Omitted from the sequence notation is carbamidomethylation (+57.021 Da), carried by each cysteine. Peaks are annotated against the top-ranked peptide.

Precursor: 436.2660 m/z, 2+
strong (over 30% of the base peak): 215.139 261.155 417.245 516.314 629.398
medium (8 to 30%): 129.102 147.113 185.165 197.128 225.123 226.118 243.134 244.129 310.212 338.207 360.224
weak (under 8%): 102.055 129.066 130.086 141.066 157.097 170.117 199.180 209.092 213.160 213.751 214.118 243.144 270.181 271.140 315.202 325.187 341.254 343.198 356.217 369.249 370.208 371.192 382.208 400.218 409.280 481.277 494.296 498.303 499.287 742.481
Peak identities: a1 at 102.055 | y1-H2O at 129.102 | y1-NH3 at 130.086 | y1 at 147.113 | internal VG at 157.097 | internal IV-CO at 185.165 | internal IV at 213.160 | internal VN at 214.118 | a2 at 215.139 | b2-H2O at 225.123 | b2 at 243.134 | y2-H2O at 243.144 | y2-NH3 at 244.129 | y2 at 261.155 | internal IVG at 270.181 | internal GVN at 271.140 | y6 2+ at 315.202 | b3-H2O at 338.207 | y3-NH3 at 343.198 | b3 at 356.217 | y3 at 360.224 | internal IVGV at 369.249 | internal VGVN at 370.208 | y4-NH3 at 400.218 | y4 at 417.245 | b5-H2O at 494.296 | y5-NH3 at 499.287 | y5 at 516.314 | y6 at 629.398 | y7 at 742.481
Proposed peptide: Q[+0.9840]LIVGVNK
ID confidence: 0.99
PTMs: deamidation on Q1 | Molecular formula: C39H70N10O12 | Precursor error: -0.0 ppm | Explained intensity: 86% | Backbone bonds with an ion: 7 of 7 | Neutral mass: 870.517 Da | Residues the ladder does not order: none

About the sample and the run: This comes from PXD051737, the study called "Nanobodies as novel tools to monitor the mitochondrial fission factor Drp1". Source organism: Homo sapiens. The digestion used trypsin. Note that the instrument was Q Exactive HF. Note that fragments of known charge are reported as if singly charged.